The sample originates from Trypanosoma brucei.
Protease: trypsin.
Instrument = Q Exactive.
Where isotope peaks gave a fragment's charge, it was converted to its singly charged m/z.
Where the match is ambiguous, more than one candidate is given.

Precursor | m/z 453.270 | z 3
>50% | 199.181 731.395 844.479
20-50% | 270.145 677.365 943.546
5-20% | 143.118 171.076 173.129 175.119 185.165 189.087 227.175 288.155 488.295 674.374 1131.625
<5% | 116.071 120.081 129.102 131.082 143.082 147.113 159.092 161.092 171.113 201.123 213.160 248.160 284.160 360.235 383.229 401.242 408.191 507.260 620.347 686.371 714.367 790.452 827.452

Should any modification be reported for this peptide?
Yes, report carbamidomethylation on K10.

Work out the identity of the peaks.
y1 175.119; y2 360.235; y3 488.295; y4 674.374; y5 731.395; y6 844.479; y7 943.546; y9 1131.625; b2 227.175; y5-NH3 714.367; y6-NH3 827.452; a2 199.181; IG-CO internal 143.118; ST-CO internal 161.092; ST-H2O internal 171.076; IG internal 171.113; IS-CO internal 173.129; VI-CO internal 185.165; ST internal 189.087; IS internal 201.123; VI internal 213.160; STV-H2O internal 270.145; STV internal 288.155; ISTV internal 401.242; imm. W 159.092

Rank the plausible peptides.
IISTVIGWQK[Carbamidomethyl]R - strong

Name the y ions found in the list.
y1, y2, y3, y4, y5, y6, y7 and y9.

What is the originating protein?
Kinesin-like protein (Tb10.61.1750, Q388B7), residues 107 to 117.